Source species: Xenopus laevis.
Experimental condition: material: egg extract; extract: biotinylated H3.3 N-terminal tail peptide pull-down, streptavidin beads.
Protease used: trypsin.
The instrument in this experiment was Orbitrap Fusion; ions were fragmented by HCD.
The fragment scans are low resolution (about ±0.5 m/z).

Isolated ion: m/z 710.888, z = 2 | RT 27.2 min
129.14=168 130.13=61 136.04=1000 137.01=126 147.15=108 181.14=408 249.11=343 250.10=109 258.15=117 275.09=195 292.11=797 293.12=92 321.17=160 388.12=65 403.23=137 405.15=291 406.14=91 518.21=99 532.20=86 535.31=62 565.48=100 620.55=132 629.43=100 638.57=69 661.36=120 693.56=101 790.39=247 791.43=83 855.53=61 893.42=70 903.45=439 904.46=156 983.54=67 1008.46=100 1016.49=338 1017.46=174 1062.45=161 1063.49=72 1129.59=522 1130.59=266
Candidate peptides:
1) YQLLIEEEKQK (firm)
Elemental formula: C64H105N15O21
Backbone bonds with an ion: 9 of 10
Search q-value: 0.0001
Order not shown by the fragments: K9-Q10
Annotated peaks:
129.14=168(y1-H2O) 130.13=61(?) 136.04=1000(?) 137.01=126(?) 147.15=108(y1) 181.14=408(?) 249.11=343(?) 250.10=109(?) 258.15=117(y2-NH3) 275.09=195(y2 or b2-NH3) 292.11=797(b2) 293.12=92(?) 321.17=160(?) 388.12=65(b3-NH3) 403.23=137(y3) 405.15=291(b3) 406.14=91(b3 isotope) 518.21=99(b4) 532.20=86(y4) 535.31=62(?) 565.48=100(y9 2+) 620.55=132(y10-H2O 2+) 629.43=100(y10 2+) 638.57=69(?) 661.36=120(y5) 693.56=101(?) 790.39=247(y6) 791.43=83(y6 isotope) 855.53=61(?) 893.42=70(?) 903.45=439(y7) 904.46=156(y7 isotope) 983.54=67(?) 1008.46=100(?) 1016.49=338(y8) 1017.46=174(y8 isotope) 1062.45=161(?) 1063.49=72(?) 1129.59=522(y9) 1130.59=266(y9 isotope)